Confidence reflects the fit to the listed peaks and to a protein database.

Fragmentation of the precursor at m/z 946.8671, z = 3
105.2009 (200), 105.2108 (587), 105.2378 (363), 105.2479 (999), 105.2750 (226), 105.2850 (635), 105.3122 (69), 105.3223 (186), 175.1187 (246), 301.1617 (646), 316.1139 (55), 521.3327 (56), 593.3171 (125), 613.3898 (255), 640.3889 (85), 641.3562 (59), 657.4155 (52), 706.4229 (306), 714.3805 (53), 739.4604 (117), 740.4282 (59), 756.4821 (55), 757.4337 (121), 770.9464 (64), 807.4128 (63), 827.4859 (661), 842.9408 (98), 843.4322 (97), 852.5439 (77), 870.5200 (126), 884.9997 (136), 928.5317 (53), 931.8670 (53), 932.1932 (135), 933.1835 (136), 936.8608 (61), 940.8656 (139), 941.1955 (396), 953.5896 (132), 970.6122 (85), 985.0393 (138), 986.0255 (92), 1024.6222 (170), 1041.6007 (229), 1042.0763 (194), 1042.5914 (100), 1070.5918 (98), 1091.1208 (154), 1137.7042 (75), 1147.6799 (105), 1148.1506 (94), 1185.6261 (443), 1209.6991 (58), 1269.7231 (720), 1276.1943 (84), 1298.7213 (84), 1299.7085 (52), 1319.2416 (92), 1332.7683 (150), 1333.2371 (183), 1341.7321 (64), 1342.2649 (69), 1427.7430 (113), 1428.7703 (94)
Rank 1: SGRPFLVIAEDIEGEALATLVVNRLR
Match probability: 99%
Formula: C126H212N36O38
Monoisotopic mass: 2837.5763 Da
Explained intensity: 54%
Bond coverage: 16 of 25
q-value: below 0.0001
Source protein: Chaperonin GroEL (groEL, B2UKV8)
Location: 242-267
Protein's organism: Akkermansia muciniphila
Assignments:
1269.7231	y23 2+
827.4859	y15 2+
301.1617	b3
1185.6261	b11
941.1955	p-NH3 3+
706.4229	y13 2+
613.3898	y11 2+
175.1187	y1
1024.6222	y9-NH3
1091.1208	y20 2+
940.8656	p-H2O 3+
985.0393	y18 2+
884.9997	y16 2+
953.5896	y8-NH3
870.5200	b8
593.3171	b11 2+
757.4337	b7
739.4604	y6-NH3
1427.7430	b13
1070.5918	b10
842.9408	b16 2+
640.3889	y5-NH3
970.6122	y8
1298.7213	b12
1276.1943	b24 2+
852.5439	y7-NH3
1137.7042	y10-NH3
770.9464	y14 2+
807.4128	b15 2+
641.3562	b12-NH3 2+
521.3327	y9 2+
756.4821	y6
316.1139	int(AED)
714.3805	b13 2+
657.4155	y5

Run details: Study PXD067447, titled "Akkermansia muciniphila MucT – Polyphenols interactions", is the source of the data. Species of origin: Akkermansia muciniphila ATCC BAA-835. Experimental condition: strain: MucT (ATCC BAA-835); material: cells; medium: basal medium; treatment: vehicle control; time: 21 h. The digestion used trypsin. Instrument used: Orbitrap Exploris 480. Fragmentation used: HCD.